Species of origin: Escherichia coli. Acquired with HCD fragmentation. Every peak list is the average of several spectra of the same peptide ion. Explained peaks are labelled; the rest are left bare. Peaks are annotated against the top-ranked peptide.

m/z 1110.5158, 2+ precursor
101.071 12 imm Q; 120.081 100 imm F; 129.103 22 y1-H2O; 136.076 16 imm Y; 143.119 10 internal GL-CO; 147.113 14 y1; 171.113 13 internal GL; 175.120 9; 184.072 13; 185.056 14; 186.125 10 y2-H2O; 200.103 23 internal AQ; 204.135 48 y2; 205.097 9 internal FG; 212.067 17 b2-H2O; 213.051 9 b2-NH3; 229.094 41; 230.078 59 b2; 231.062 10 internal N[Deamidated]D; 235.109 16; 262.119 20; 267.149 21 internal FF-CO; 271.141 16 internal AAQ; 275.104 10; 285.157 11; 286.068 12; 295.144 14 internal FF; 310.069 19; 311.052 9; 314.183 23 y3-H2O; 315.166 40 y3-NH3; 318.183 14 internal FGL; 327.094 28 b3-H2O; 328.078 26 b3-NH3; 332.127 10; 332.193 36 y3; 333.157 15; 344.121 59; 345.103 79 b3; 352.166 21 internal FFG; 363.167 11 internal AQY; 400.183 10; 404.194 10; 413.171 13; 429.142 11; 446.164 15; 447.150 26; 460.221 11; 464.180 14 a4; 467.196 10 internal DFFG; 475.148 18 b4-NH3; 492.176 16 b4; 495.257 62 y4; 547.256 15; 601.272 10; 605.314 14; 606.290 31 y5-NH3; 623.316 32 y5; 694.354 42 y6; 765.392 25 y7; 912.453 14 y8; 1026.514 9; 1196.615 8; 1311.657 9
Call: NN[Deamidated]DFFGLVDGLN[Deamidated]FAAQYQGK
How sure: tentative, 60%
Also possible: N[Deamidated]NDFFGLVDGLN[Deamidated]FAAQYQGK (tentative, 40%)
Localization is not certain.
Protein match: Putative outer membrane porin protein NmpC (nmpC, P21420)
Species: Escherichia coli